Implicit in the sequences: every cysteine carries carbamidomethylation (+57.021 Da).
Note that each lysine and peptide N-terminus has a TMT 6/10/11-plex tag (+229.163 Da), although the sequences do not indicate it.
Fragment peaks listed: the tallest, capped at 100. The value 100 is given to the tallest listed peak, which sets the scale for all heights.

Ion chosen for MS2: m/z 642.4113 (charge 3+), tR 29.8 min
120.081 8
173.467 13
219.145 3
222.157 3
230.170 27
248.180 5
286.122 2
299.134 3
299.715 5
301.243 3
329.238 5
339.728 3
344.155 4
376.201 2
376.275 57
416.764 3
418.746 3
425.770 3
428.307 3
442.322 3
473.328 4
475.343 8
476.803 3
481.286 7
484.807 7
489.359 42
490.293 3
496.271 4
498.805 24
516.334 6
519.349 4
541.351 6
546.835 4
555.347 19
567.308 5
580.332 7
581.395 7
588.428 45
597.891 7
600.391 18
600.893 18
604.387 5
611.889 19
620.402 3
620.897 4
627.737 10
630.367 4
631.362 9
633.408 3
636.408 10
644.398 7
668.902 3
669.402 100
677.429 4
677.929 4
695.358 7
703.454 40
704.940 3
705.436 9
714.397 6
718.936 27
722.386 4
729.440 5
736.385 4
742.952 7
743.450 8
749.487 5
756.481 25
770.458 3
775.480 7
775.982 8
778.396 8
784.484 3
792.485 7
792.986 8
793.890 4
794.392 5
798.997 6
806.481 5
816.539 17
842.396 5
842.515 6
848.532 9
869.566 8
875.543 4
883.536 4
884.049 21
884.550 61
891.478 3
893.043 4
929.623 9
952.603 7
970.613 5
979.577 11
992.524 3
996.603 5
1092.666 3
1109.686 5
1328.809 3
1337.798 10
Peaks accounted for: 230.170 (cleaved tag), 299.715 (b3++), 301.243 (a1), 329.238 (b1), 339.728 (b4-NH3++), 376.275 (y1), 425.770 (b6-NH3++), 442.322 (b2), 489.359 (y2), 490.293 (b7-NH3++), 498.805 (b7++), 546.835 (b8-NH3++), 555.347 (b8++), 581.395 (b3-NH3), 588.428 (y3), 611.889 (b9++), 636.408 (precursor-H2O+++), 669.402 (b10++), 703.454 (y4), 718.936 (b11++), 749.487 (b5-NH3), 775.480 (b12++), 775.982 (b12++ M+1), 798.997 (y12++), 816.539 (y5), 929.623 (y6), 979.577 (b7-NH3), 996.603 (b7), 1092.666 (b8-NH3), 1109.686 (b8), 1337.798 (b10)
Top hit: VIRPATELLDVIK [99%]
Modifications: only the fixed ones; Chemical formula: C83[13C]8H159N19[15N]2O23; Theoretical neutral mass: 1924.2127 Da; Precursor error: -0.3 ppm; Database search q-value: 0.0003; Source protein: Putative hmp1 protein (CTHT_0051240, G0SDC0); Protein's organism: Chaetomium thermophilum
Another precursor seems to contribute: IETGVLKPGMVVTFAPSNVTTEVK, 5+, precursor 641.77. Ions: 475.343 (y2), 604.387 (y3), 630.367 (b4), 705.436 (y4), 806.481 (y5), 842.515 (b6)

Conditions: The sample was sourced from Thermochaetoides thermophila. Conditions of this sample: strain: CGMCC 3.17990; material: mycelium; medium: CCM medium; time: 3 days growth; temperature: 30, 50 and 55 °C mixed in one TMT set; fraction: 1. Proteins were subjected to digestion with trypsin. Instrument: Q Exactive Plus; fragmentation: HCD.